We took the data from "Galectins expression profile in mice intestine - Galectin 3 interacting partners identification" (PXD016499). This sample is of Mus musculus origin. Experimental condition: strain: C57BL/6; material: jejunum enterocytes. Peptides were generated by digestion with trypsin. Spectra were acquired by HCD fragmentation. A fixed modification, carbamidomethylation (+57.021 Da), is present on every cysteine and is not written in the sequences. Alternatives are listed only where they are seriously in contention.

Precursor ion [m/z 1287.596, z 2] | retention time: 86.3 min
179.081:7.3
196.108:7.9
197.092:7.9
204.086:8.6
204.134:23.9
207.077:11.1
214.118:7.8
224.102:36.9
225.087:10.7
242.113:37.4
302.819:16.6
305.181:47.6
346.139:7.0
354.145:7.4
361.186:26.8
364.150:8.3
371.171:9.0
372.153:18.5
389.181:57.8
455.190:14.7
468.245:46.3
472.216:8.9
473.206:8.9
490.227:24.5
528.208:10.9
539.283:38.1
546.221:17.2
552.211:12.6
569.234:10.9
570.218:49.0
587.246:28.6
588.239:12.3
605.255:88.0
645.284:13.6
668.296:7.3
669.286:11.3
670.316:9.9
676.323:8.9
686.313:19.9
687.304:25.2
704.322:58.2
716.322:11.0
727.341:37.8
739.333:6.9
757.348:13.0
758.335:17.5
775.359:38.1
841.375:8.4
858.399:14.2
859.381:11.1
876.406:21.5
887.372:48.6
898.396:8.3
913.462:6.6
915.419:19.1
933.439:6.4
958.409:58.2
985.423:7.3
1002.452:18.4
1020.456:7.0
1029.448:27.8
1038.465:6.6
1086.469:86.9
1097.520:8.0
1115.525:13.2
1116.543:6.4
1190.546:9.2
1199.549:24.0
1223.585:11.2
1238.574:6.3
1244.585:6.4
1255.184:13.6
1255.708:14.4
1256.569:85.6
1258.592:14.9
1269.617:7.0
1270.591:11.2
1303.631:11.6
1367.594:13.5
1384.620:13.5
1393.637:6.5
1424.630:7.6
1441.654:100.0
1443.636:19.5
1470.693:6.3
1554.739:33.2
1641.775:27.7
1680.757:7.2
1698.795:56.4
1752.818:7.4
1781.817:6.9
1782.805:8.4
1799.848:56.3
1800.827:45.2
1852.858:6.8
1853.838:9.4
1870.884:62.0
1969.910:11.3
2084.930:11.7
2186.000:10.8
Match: (ac)-QAFTDVATGSLGQGLGAACGMAYTGK (prob. 0.65)
Annotated peaks:
* 204.134 = y2
* 305.181 = y3
* 468.245 = y4
* 539.283 = y5
* 670.316 = y6
* 727.341 = y7
* 887.372 = y8
* 958.409 = y9
* 1029.448 = y10
* 1086.469 = y11
* 1199.549 = y12
* 1256.569 = y13
* 1384.620 = y14
* 1441.654 = y15
* 1554.739 = y16
* 1641.775 = y17
* 1698.795 = y18
* 1799.848 = y19
* 1870.884 = y20
* 2186.000 = y23
* 242.113 = b2
* 389.181 = b3
* 490.227 = b4
* 605.255 = b5
* 704.322 = b6
* 775.359 = b7
* 876.406 = b8
* 933.439 = b9
* 1020.456 = b10
* 1238.574 = y13-H2O
* 1367.594 = y14-NH3
* 1424.630 = y15-NH3
* 841.375 = y18-NH3(2+)
* 1781.817 = y19-H2O
* 1782.805 = y19-NH3
* 1852.858 = y20-H2O
* 1853.838 = y20-NH3
* 224.102 = b2-H2O
* 225.087 = b2-NH3
* 371.171 = b3-H2O
* 372.153 = b3-NH3
* 472.216 = b4-H2O
* 473.206 = b4-NH3
* 587.246 = b5-H2O
* 686.313 = b6-H2O
* 687.304 = b6-NH3
* 757.348 = b7-H2O
* 758.335 = b7-NH3
* 858.399 = b8-H2O
* 859.381 = b8-NH3
* 915.419 = b9-H2O
* 1002.452 = b10-H2O
* 1115.525 = b11-H2O
* 214.118 = a2
* 361.186 = a3
* 346.139 = int(FTD-H2O)
* 364.150 = int(FTD)